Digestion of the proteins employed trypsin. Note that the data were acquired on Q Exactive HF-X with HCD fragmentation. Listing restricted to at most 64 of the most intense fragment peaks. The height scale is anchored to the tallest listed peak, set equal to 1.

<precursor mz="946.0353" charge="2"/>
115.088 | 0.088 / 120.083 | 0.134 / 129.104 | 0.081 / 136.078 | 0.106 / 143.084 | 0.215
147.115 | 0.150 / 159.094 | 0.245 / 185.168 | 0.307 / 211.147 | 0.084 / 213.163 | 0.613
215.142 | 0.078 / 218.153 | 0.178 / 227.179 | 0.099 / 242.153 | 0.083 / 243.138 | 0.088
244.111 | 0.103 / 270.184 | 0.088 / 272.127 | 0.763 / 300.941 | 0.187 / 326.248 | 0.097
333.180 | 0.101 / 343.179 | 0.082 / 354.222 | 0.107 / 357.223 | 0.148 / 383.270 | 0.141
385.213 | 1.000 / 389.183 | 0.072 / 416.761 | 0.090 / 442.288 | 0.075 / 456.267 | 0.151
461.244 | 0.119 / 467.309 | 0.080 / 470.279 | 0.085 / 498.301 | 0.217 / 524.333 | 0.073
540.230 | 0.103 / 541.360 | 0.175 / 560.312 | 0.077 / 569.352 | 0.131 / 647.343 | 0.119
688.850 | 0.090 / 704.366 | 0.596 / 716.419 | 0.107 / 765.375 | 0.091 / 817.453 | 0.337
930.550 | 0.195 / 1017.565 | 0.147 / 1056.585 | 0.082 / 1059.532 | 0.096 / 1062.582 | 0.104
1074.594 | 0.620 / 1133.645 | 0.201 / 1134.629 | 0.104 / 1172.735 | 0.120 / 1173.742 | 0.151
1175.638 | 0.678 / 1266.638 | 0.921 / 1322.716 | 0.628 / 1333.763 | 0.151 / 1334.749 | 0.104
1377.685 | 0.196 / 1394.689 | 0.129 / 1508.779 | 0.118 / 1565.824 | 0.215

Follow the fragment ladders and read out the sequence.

The neutral mass calculated from the precursor m/z 946.0353 and charge 2+ is 1890.056 Da.

For the y series, read from the C-terminus and start from water plus a proton (19.018):
y1 147.115: +128.097 = K
y2 218.153: +71.038 = A
y3 333.180: +115.027 = D
y4 461.244: +128.064 = Q
y5 560.312: +99.068 = V
y6 647.343: +87.031 = S
y7 704.366: +57.023 = G
y8 817.453: +113.087 = L/I
y9 930.550: +113.097 = L/I
y10 1017.565: +87.015 = S
y12 1175.638: +158.073 = a gap (could be A + S, or G + T, in either order)
y13 1322.716: +147.078 = F
y14 1508.779: +186.063 = W
End of the y ladder to MH+: 382.28 = a gap that this step does not resolve

In the b series, reading runs from the N-terminus and begins at a proton (1.007):
b2 213.163: +212.156 = a gap (could be L/I + V, in either order)
b3 326.248: +113.085 = L/I
b4 383.270: +57.022 = G
b5 569.352: +186.082 = W
b6 716.419: +147.067 = F

Putting the steps together: (212.156 Da)LGWF(158.073 Da)SLLGSVQDAK. This is not a full sequence. Any L could be I.

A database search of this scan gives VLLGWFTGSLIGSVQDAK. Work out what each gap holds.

VL weighs 212.152, for the gap of 212.156.
TG weighs 158.069, for the gap of 158.073.
Calculated mass 1890.025 Da; observed 1890.056 Da.

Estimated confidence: 0.99
Annotated peaks:
147.12,y1
218.15,y2
333.18,y3
461.24,y4
560.31,y5
647.34,y6
704.37,y7
817.45,y8
930.55,y9
1017.57,y10
1175.64,y12
1322.72,y13
1508.78,y14
1565.82,y15
213.16,b2
326.25,b3
383.27,b4
569.35,b5
716.42,b6
129.10,y1-H2O
1056.59,b10-H2O
185.17,a2
541.36,a5
227.18,int LL
244.11,int GW
470.28,int LLGW
120.08,F immonium
159.09,W immonium